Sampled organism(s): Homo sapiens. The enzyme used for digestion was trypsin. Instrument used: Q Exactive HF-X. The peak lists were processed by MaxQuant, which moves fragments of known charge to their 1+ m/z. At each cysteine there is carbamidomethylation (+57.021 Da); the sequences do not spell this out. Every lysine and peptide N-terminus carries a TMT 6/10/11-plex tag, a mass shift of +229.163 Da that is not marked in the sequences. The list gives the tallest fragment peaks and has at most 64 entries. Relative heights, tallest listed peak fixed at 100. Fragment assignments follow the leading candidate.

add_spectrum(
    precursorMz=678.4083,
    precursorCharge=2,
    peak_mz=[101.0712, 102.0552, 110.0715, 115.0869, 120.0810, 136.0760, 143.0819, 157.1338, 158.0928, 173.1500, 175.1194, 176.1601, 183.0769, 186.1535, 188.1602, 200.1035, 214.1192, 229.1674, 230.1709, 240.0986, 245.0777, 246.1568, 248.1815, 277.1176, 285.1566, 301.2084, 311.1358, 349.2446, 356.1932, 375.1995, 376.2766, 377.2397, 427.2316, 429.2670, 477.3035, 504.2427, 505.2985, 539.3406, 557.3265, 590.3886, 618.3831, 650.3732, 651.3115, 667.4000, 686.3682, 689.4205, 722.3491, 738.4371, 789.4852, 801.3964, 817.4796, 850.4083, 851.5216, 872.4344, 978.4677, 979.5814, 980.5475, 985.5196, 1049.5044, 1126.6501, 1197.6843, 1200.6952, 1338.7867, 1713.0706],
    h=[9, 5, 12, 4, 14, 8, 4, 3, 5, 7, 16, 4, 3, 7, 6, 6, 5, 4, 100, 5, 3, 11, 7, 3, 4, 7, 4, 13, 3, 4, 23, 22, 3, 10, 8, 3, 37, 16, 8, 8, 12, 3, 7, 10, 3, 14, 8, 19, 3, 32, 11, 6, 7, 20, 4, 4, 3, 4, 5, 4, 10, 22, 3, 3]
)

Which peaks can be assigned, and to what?
101.07 = Imm-Q | 120.08 = Imm-F | 136.08 = Imm-Y | 230.17 = intact tag | 349.24 = a1 | 376.28 = y1 | 377.24 = b1 | 477.30 = a2 | 505.30 = b2 | 539.34 = y2 | 590.39 = a3 | 618.38 = b3 | 650.37 = y3-NH3 | 667.40 = y3 | 689.42 = b4 | 738.44 = y4 | 789.49 = a5 | 817.48 = b5 | 851.52 = y5 | 979.58 = y6 | 980.55 = b6

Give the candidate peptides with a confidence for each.
FQIAQYK (confidence 99%)

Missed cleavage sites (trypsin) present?
None were missed.

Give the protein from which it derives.
Thymidine kinase, cytosolic (TK1, P04183), residues 43 to 49.

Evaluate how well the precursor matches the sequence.
Using the theoretical m/z of 678.4080, one obtains an error of +0.4 ppm.